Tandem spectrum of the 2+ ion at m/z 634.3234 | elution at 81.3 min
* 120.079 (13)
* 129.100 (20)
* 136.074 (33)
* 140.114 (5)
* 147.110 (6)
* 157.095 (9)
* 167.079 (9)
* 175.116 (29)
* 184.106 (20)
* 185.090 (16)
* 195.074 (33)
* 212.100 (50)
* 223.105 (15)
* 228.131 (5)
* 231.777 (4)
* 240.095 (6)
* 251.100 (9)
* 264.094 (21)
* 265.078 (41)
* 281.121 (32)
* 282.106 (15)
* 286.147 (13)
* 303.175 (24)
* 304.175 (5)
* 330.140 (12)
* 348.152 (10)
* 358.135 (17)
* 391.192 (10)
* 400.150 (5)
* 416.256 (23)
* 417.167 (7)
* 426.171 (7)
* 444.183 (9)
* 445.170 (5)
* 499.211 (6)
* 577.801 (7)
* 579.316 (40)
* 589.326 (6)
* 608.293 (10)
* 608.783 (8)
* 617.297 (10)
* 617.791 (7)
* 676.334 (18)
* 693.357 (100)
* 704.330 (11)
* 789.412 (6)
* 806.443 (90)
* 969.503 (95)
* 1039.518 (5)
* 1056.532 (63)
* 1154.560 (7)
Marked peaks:
175.116  y1 +R
303.175  y2 +Q
416.256  y3 +I
579.316  y4 +Y
693.357  y5 +N
806.443  y6 +I
969.503  y7 +Y
1056.532  y8 +S
212.100  b2 +NP
286.147  y2-NH3
676.334  y5-NH3
789.412  y6-NH3
195.074  b2-NH3
281.121  b3-H2O
282.106  b3-NH3
444.183  b4-H2O
445.170  b4-NH3
184.106  a2
157.095  internal PS-CO
167.079  internal PS-H2O
185.090  internal PS
223.105  internal SY-CO
228.131  internal IN
251.100  internal SY
330.140  internal PSY-H2O
348.152  internal PSY
391.192  internal YIN
136.074  imm Y
Sequence: NPSYINYIQR
Certainty: almost certain, 99%
Mass error: -2.7 ppm
Intensity explained: 77%
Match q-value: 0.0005
Precursor neutral mass: 1266.632 Da
Residues whose order the peaks leave open: N1-P2

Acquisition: Experimental condition: organism: Nicotiana benthamiana. Digestion of the proteins employed trypsin. How were the spectra acquired? On Orbitrap Exploris 480, using HCD.